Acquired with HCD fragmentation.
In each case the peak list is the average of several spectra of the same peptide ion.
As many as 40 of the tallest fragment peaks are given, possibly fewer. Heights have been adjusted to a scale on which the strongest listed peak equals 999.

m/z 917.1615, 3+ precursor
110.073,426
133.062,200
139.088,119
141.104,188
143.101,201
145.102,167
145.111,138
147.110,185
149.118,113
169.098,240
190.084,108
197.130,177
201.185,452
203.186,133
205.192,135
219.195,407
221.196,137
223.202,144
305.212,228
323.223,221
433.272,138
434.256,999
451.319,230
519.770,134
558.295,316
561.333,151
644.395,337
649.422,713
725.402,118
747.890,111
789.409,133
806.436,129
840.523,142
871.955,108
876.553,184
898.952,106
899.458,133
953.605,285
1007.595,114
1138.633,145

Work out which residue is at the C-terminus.
K = lysine.

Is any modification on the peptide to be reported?
Yes, this peptide has an iTRAQ 8-plex tag on the N-terminus, carbamidomethylation on C9 and an iTRAQ 8-plex tag on K19.

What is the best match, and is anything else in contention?
[iTRAQ8plex]-EPIPVIPTC[Carbamidomethyl]HYMMGGIPTK[iTRAQ8plex]
ID confidence: 99%

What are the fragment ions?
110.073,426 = imm. H
133.062,200 = unassigned
139.088,119 = unassigned
141.104,188 = unassigned
143.101,201 = unassigned
145.102,167 = unassigned
145.111,138 = unassigned
147.110,185 = unassigned
149.118,113 = unassigned
169.098,240 = unassigned
190.084,108 = unassigned
197.130,177 = int. PV
201.185,452 = unassigned
203.186,133 = unassigned
205.192,135 = unassigned
219.195,407 = unassigned
221.196,137 = unassigned
223.202,144 = unassigned
305.212,228 = tag ion
323.223,221 = unassigned
433.272,138 = unassigned
434.256,999 = b1
451.319,230 = y1
519.770,134 = unassigned
558.295,316 = unassigned
561.333,151 = unassigned
644.395,337 = b3
649.422,713 = y3
725.402,118 = unassigned
747.890,111 = unassigned
789.409,133 = unassigned
806.436,129 = b11(2+)
840.523,142 = b5
871.955,108 = b12(2+)
876.553,184 = y6
898.952,106 = y13(2+)
899.458,133 = y13(2+) 13C
953.605,285 = b6
1007.595,114 = y7
1138.633,145 = y8

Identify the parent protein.
Succinate dehydrogenase flavoprotein subunit (sdhA, P0AC41), residues 345 to 363.

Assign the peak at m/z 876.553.
The peak at m/z 876.553 is assigned to y6, which represents the last 6 residues (GGIPTK), charge 1+.

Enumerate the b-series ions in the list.
b1, b3, b5, b6, b11 and b12.

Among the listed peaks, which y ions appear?
y1, y3, y6, y7, y8 and y13.